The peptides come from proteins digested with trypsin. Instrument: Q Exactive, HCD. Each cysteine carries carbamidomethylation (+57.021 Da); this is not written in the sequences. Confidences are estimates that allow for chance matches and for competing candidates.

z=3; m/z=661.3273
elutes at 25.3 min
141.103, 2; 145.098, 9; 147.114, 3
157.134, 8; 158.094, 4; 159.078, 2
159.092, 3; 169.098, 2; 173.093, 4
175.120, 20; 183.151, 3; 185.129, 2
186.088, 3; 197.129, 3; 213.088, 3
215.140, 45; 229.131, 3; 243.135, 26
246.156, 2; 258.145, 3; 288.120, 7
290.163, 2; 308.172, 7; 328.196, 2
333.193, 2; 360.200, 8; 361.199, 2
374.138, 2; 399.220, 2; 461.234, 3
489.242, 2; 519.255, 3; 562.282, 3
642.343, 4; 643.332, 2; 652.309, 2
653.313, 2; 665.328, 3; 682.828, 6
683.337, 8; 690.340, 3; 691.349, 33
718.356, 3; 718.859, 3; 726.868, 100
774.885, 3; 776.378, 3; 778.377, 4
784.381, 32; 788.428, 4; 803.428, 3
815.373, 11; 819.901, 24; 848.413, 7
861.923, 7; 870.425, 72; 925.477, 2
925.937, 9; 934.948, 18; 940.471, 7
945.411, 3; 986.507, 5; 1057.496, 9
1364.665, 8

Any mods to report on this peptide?
None.

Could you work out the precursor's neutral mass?
1980.960 Da = 3 × (m/z − 1.00728).

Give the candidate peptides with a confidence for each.
LETADAPARLEYYENAR, 99%

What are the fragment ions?
141.103 = internal AP-CO | 145.098 = internal TA-CO | 158.094 = y1-NH3 | 169.098 = internal AP | 173.093 = internal TA | 175.120 = y1 | 186.088 = internal NA | 215.140 = a2 | 229.131 = y2-NH3 | 243.135 = b2 | 246.156 = y2 | 288.120 = internal TAD | 360.200 = y3 | 489.242 = y4 | 652.309 = y5 | 691.349 = y11²⁺ | 718.356 = y12-NH3²⁺ | 718.859 = y12-NH3²⁺ isotope | 726.868 = y12²⁺ | 784.381 = y13²⁺ | 815.373 = y6 | 819.901 = y14²⁺ | 870.425 = y15²⁺ | 925.477 = b9 | 925.937 = y16-H2O²⁺ | 934.948 = y16²⁺ | 1057.496 = y8 | 1364.665 = y11-NH3